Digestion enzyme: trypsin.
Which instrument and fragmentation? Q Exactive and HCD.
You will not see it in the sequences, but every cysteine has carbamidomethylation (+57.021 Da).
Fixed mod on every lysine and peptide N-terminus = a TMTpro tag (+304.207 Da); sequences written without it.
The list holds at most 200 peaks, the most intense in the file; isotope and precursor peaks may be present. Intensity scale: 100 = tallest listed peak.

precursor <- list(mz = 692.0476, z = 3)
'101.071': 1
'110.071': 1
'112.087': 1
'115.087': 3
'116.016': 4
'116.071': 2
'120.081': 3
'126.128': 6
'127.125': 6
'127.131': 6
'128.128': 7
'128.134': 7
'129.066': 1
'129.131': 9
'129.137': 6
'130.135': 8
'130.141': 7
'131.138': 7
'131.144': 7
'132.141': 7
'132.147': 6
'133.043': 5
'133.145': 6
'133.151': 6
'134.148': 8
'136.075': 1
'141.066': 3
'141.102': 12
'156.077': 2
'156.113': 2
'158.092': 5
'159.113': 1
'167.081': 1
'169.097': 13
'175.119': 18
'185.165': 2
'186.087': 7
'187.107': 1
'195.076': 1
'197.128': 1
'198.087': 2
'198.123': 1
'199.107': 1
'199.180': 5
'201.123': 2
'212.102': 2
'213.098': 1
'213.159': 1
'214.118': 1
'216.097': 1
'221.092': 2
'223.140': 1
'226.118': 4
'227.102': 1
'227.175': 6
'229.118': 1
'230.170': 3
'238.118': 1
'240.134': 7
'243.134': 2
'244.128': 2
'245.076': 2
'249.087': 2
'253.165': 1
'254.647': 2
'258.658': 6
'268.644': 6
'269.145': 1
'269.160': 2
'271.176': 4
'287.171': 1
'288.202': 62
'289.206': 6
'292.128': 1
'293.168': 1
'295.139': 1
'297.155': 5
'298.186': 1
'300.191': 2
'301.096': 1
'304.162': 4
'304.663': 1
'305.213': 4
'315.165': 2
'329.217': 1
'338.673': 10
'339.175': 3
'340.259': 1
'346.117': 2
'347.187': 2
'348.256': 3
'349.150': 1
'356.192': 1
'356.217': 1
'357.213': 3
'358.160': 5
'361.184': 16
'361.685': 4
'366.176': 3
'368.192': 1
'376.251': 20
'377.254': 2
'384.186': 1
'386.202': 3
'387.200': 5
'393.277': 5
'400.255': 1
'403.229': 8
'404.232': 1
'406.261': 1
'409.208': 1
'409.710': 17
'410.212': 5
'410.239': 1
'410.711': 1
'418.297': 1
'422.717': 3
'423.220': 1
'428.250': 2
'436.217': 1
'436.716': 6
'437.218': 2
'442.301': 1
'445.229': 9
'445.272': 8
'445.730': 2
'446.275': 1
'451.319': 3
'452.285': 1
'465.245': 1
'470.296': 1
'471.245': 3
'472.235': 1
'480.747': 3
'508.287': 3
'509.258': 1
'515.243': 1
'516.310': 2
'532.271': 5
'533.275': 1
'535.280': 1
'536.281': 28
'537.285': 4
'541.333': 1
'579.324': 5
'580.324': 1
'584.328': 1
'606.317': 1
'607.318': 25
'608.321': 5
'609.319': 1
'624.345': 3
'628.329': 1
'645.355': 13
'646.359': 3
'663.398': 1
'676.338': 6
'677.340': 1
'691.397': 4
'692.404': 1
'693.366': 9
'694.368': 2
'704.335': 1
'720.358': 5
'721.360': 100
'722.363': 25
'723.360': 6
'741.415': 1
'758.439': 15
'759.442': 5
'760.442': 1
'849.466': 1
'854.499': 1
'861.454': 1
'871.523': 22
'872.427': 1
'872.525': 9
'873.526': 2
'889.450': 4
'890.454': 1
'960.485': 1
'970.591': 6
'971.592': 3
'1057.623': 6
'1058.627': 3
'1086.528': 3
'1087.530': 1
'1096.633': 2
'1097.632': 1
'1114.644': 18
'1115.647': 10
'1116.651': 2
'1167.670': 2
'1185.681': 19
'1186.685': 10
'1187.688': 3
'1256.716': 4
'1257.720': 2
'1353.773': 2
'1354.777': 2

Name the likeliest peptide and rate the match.
ACANPAAGSVILLEN(deam)LR (0.99)

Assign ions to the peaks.
101.07 internal-AG-CO, 112.09 imm. R-NH3, 126.13 reporter, 127.13 reporter, 127.13 reporter, 128.13 reporter, 128.13 reporter, 129.07 internal-AG, 129.13 reporter, 129.14 reporter, 130.14 reporter, 130.14 reporter, 131.14 reporter, 131.14 reporter, 132.14 reporter, 132.15 reporter, 133.04 imm. C(cam), 133.15 reporter, 133.15 reporter, 134.15 reporter, 141.10 internal-PA-CO, 158.09 y1-NH3, 159.11 internal-SV-CO, 169.10 internal-PA, 175.12 y1, 185.17 internal-VI-CO, 186.09 internal-AN, 187.11 internal-SV, 198.09 internal-AGS-H2O, 199.18 internal-IL-CO, 201.12 internal-N(deam)L-CO, 212.10 internal-NP, 213.16 internal-VI, 216.10 internal-AGS, 226.12 internal-GSV-H2O, 227.18 internal-IL, 229.12 internal-N(deam)L, 240.13 internal-PAA, 243.13 internal-LE, 244.13 internal-GSV, 245.08 internal-EN(deam), 271.18 y2-NH3, 288.20 y2, 289.21 y2 isotope, 297.16 internal-PAAG, 300.19 internal-SVI, 305.21 intact tag, 315.17 internal-AGSV, 340.26 internal-ILL, 346.12 internal-CAN, 348.26 a1, 356.22 internal-LLE, 357.21 internal-GSVI, 358.16 internal-LEN(deam), 376.25 b1, 377.25 b1 isotope, 384.19 internal-PAAGS, 386.20 y3-NH3, 403.23 y3, 404.23 y3 isotope, 471.25 internal-LLEN(deam), 508.29 a2, 515.24 y4-NH3, 532.27 y4, 533.28 y4 isotope, 536.28 b2, 537.29 b2 isotope, 579.32 a3, 580.32 a3 isotope, 607.32 b3, 608.32 b3 isotope, 609.32 b3 2nd isotope, 628.33 y5-NH3, 645.36 y5, 646.36 y5 isotope, 693.37 a4, 694.37 a4 isotope, 704.34 b4-NH3, 721.36 b4, 722.36 b4 isotope, 723.36 b4 2nd isotope, 741.42 y6-NH3, 758.44 y6, 759.44 y6 isotope, 760.44 y6 2nd isotope, 854.50 y7-NH3, 861.45 a6, 871.52 y7, 872.43 b6-NH3, 872.53 y7 isotope, 873.53 y7 2nd isotope, 889.45 b6, 890.45 b6 isotope, 960.49 b7, 970.59 y8, 971.59 y8 isotope, 1057.62 y9, 1058.63 y9 isotope, 1086.53 b9-H2O, 1087.53 b9-H2O isotope, 1096.63 y10-H2O, 1097.63 y10-H2O isotope, 1114.64 y10, 1115.65 y10 isotope, 1116.65 y10 2nd isotope, 1167.67 y11-H2O, 1185.68 y11, 1186.69 y11 isotope, 1187.69 y11 2nd isotope, 1256.72 y12, 1257.72 y12 isotope, 1353.77 y13, 1354.78 y13 isotope

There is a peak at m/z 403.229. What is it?
mz=403.229; ion=y3; description=the last 3 residues (NLR), charge 1+

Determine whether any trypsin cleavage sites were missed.
The peptide contains none.

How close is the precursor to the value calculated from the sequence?
theoretical_mz=692.0477; error=-0.2 ppm.

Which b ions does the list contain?
b1, b2, b3, b4, b6 and b7.